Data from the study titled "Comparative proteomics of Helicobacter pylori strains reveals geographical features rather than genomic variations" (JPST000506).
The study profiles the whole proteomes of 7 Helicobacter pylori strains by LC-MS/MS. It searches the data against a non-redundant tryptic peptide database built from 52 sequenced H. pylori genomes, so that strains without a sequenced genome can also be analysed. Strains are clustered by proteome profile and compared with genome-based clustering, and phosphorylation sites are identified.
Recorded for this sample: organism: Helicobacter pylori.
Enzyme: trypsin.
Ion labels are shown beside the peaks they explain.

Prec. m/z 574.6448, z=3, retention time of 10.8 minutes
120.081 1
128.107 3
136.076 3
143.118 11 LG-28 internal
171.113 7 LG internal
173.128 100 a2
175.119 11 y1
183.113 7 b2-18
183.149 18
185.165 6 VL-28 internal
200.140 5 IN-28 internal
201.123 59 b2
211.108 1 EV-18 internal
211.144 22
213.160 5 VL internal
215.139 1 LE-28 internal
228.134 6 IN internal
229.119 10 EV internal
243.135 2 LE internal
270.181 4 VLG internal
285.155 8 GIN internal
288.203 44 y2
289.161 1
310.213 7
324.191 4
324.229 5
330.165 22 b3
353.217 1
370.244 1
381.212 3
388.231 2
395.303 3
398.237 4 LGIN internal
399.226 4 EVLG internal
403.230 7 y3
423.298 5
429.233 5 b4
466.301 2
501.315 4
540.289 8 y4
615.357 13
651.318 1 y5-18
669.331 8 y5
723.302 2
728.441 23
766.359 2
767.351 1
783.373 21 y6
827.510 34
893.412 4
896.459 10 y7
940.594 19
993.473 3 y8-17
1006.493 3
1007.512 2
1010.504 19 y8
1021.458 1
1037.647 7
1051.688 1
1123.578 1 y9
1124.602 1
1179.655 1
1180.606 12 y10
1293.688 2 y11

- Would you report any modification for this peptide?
  No, nothing to report.

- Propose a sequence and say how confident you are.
    SLEVLGINLNEHDIR | 99%

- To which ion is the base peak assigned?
  The signal at m/z 173.128 is annotated a2: the first 2 residues (SL), charge 1+, minus CO.

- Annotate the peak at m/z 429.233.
  m/z 429.233 is b4: the first 4 residues (SLEV), charge 1+.

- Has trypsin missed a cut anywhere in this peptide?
  None present.